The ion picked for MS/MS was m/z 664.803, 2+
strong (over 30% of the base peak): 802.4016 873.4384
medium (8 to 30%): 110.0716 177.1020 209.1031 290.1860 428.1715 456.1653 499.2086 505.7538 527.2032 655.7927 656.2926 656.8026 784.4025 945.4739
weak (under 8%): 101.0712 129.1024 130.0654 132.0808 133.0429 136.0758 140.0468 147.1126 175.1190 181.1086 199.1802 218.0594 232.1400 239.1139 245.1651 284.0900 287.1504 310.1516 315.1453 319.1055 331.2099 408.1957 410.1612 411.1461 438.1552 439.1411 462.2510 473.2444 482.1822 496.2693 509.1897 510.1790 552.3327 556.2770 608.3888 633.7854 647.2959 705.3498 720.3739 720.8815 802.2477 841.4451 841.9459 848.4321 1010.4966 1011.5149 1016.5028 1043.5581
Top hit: C(cam)GTHAPGWMVGR
Confidence in the match: firm
Other possibilities: -
Mods: carbamidomethylation on C1
Formula: C56H85N19O15S2
Intensity explained: 66%
Bonds covered: 9 of 11
Protein match: UMOD/GP2/OIT3-like D8C domain-containing protein (NEMVEDRAFT_v1g242253, A7S1S9)
Protein positions: 498-509
Observed mass: 1327.591 Da
Annotation: y1 at 175.1190 | y2 at 232.1400 | y3 at 331.2099 | y4 at 462.2510 | y6 at 705.3498 | y7 at 802.4016 | y8 at 873.4384 | y9 at 1010.4966 | y9²⁺ at 505.7538 | y10²⁺ at 556.2770 | b2 at 218.0594 | b3 at 319.1055 | b4 at 456.1653 | b5 at 527.2032 | b4-H2O at 438.1552 | b5-H2O at 509.1897 | a1 at 133.0429 | a4 at 428.1715 | a5 at 499.2086 | precursor-H2O²⁺ at 655.7927 | precursor-NH3²⁺ at 656.2926 | int HA-CO at 181.1086 | int HA at 209.1031 | int TH at 239.1139 | int THA at 310.1516 | imm(H) at 110.0716

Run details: This one is from Nematostella vectensis. Enzyme used for proteolysis: trypsin. Fragmentation: HCD; instrument: Q Exactive.